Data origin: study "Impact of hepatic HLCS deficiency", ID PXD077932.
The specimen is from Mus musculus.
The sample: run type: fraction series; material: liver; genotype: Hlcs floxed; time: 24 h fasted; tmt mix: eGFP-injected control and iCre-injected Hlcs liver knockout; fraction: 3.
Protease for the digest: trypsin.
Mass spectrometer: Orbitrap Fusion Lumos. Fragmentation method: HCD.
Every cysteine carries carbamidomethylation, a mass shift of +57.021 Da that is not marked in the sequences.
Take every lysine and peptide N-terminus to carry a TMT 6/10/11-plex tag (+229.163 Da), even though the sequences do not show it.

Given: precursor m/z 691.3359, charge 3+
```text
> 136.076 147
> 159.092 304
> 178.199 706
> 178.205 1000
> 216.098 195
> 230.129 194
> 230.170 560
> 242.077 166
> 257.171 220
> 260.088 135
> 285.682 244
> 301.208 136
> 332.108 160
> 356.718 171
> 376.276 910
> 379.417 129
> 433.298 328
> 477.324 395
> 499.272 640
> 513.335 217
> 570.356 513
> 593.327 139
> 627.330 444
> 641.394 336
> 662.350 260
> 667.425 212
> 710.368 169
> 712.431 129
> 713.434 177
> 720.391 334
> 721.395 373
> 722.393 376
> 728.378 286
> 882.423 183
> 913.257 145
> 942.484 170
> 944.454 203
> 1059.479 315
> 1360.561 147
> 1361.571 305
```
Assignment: GPDQTTDDADDAAGHK (99%)
Molecular formula: C79[13C]8H136N22[15N]2O34; Calculated mass: 2070.9860 Da; Error: -0.1 ppm; Matched intensity: 48%; Bonds covered: 11 of 15; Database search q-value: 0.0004; Protein: Regulatory-associated protein of mTOR (Rptor, Q8K4Q0); Position in protein: 933-948; Neutral mass: 2070.986 Da; Residues the ladder does not order: G1-D3, T6-D7
Labelled peaks: 230.170 whole tag, 257.171 y2^2, 285.682 y3^2, 332.108 internal-TDD, 356.718 y5^2, 376.276 y1, 499.272 b3, 513.335 y2, 570.356 y3, 627.330 b4, 641.394 y4, 710.368 b5-H2O, 712.431 y5, 728.378 b5, 942.484 y7, 944.454 b7, 1059.479 b8, 1360.561 b11